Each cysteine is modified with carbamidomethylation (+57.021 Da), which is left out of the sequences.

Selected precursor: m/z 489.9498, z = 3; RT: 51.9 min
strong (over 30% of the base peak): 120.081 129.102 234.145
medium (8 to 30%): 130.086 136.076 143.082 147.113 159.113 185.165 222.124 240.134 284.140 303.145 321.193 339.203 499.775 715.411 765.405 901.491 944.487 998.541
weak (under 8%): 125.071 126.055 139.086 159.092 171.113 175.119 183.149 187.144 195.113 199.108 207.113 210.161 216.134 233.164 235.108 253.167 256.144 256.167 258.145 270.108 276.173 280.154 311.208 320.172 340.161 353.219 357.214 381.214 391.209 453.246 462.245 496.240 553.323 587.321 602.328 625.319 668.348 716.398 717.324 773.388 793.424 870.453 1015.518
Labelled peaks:
- y1, 147.11
- y2, 234.15
- y5, 602.33
- y6, 715.41
- y7, 901.49
- y8, 998.54
- y8 2+, 499.78
- b2, 258.15
- b3, 357.21
- y1-H2O, 129.10
- y1-NH3, 130.09
- y2-H2O, 216.13
- b2-H2O, 240.13
- b3-H2O, 339.20
- internal-PWLR, 553.32
- internal-PWLRPD, 765.41
- W immonium, 159.09
Likeliest peptide: EKVIPWLRPDSK
Certainty: 99%
Also possible: none close
Modified residues: none | Calculated mass: 1466.8245 Da | Error: +2.1 ppm | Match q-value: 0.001 | From protein: S-adenosylmethionine synthase (metK, Q73JR4) | Residues: 161-172 | Measured neutral mass: 1466.828 Da | Order not fixed by the main ion series: E1-K2, R8-D10

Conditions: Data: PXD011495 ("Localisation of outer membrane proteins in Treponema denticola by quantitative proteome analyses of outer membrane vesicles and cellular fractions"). The sample under study is from Treponema denticola ATCC 35405. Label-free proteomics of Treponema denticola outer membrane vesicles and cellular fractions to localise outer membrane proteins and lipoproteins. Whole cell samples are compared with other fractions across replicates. The sample: strain: ATCC 35405. For digestion, trypsin was used. The instrument in this experiment was Q Exactive; ions were fragmented by HCD.